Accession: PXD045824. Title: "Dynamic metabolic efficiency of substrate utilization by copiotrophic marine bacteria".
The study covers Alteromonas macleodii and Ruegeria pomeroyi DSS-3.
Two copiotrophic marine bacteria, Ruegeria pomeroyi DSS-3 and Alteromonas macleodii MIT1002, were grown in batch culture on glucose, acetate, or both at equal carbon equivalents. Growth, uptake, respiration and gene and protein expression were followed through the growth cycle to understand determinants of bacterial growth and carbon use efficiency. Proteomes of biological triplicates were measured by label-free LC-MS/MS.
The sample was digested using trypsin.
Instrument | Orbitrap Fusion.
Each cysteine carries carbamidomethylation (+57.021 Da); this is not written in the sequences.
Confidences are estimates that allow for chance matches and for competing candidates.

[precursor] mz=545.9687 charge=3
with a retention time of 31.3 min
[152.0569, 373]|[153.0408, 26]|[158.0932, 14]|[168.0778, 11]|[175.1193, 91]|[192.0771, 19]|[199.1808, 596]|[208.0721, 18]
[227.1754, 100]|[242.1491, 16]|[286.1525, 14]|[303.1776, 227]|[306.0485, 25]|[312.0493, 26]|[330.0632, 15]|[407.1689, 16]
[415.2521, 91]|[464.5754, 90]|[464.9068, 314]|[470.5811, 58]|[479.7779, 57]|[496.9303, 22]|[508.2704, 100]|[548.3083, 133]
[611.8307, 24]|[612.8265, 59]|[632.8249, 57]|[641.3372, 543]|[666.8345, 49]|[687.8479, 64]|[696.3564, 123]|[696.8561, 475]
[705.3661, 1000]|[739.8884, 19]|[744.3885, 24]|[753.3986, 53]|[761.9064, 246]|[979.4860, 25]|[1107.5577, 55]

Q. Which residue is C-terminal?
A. Arginine, R.

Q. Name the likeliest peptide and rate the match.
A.
1) IIQGEHEKRIEQR (confident)

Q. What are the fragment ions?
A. {"y1": 175.1193, "y2": 303.1776, "y6++": 415.2521, "y7++": 479.7779, "y8++": 548.3083, "y9++": 612.8265, "y10++": 641.3372, "y11++": 705.3661, "y11+++": 470.5811, "y12++": 761.9064, "b2": 227.1754, "y1-NH3": 158.0932, "y2-NH3": 286.1525, "y10-NH3++": 632.8249, "y11-H2O++": 696.3564, "y11-NH3++": 696.8561, "y12-NH3++": 753.3986, "a2": 199.1808, "internal IQ": 242.1491}